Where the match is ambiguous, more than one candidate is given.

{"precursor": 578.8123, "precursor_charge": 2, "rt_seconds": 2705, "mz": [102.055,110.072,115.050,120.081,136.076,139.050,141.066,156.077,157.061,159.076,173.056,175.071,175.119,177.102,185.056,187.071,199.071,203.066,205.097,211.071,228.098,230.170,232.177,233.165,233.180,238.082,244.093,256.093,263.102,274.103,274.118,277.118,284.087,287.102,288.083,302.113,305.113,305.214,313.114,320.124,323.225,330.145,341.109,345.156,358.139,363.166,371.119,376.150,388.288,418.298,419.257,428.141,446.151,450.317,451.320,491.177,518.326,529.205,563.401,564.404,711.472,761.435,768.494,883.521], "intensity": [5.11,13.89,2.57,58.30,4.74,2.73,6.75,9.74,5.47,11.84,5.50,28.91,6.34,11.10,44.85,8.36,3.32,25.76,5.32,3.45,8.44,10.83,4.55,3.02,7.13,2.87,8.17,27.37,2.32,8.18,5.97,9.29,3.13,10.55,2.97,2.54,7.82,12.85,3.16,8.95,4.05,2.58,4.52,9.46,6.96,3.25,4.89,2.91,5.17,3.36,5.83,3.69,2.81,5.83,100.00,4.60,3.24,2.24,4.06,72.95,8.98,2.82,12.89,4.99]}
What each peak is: 451.320 [y1], 564.404 [y2], 711.472 [y3], 768.494 [y4], 883.521 [y5], 203.066 [b2], 274.103 [b3], 446.151 [b5], 185.056 [b2-H2O], 256.093 [b3-H2O], 371.119 [b4-H2O], 428.141 [b5-H2O], 175.071 [a2], 141.066 [int SA-H2O], 159.076 [int SA], 173.056 [int DG], 177.102 [int GF-CO], 187.071 [int AD], 205.097 [int GF], 244.093 [int ADG], 320.124 [int DGF], 120.081 [imm(F)], 305.214 [tag ion]
Putative peptide: DSADGFLK[+304.2071]
P(correct): 0.99
Other candidates: none found
Modified residues: a TMTpro tag on K8; Molecular formula: C45[13C]7H82N10[15N]2O17; Calculated mass: 1155.6096 Da; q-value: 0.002; Protein: Serotransferrin (TF, Q29443); Taxon: Bos taurus; Residues the ladder does not order: D1-S2

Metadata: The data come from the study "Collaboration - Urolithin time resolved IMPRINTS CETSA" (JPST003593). The biological material was derived from Homo sapiens. Recorded for this sample: strain: HEK293; material: cells; fraction: 2. Enzyme used for proteolysis: trypsin. MS/MS on Q Exactive, fragmentation by HCD.